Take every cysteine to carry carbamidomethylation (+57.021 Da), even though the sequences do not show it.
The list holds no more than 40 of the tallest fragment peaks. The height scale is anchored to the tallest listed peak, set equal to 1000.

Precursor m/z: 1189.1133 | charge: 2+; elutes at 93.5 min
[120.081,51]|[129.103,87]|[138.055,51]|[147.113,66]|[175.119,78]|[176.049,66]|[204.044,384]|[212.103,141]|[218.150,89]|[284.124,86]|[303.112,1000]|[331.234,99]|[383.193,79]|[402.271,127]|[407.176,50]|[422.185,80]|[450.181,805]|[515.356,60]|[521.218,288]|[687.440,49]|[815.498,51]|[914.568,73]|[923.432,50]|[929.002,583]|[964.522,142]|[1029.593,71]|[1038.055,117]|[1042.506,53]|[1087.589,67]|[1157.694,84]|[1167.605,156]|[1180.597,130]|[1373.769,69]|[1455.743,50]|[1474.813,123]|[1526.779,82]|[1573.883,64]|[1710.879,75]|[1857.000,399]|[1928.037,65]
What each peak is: 147.113 is y1 +K, 218.150 is y2 +A, 331.234 is y3 +L, 402.271 is y4 +A, 515.356 is y5 +L, 687.440 is y7 +TA, 815.498 is y8 +Q, 914.568 is y9 +V, 1029.593 is y10 +D, 1157.694 is y11 +K, 1373.769 is y13 +SE, 1474.813 is y14 +T, 1573.883 is y15 +V, 1857.000 is y18 +PAD, 929.002 is y18++, 1928.037 is y19 +A, 964.522 is y19++, 1038.055 is y20++ +F, 1087.589 is y21++ +V, 204.044 is b1 +(+43.01)-C, 303.112 is b2 +V, 450.181 is b3 +F, 521.218 is b4 +A, 129.103 is y1-H2O, 176.049 is a1, 422.185 is a3, 1180.597 is p-NH3++, 284.124 is internal PAD, 383.193 is internal PADV, 120.081 is immonium F
Peptide: (+43.01)-CVFAPADVTSEKDVQTALALAK - very strong, 99%
Molecular formula: C103H169N27O35S
Calculated monoisotopic mass: 2376.1995 Da
Mass error: +5.3 ppm
Matched intensity: 87%
Bonds covered: 17 of 21
From protein: 3-hydroxyacyl-CoA dehydrogenase type-2 (HSD17B10, Q99714)
Taxon: Homo sapiens
Measured neutral mass: 2376.212 Da

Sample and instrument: Sample origin: Homo sapiens. Sample details: material: bladder tissue; method: LC-MS/MS, Q Exactive HF. MS2 fragmentation method: HCD.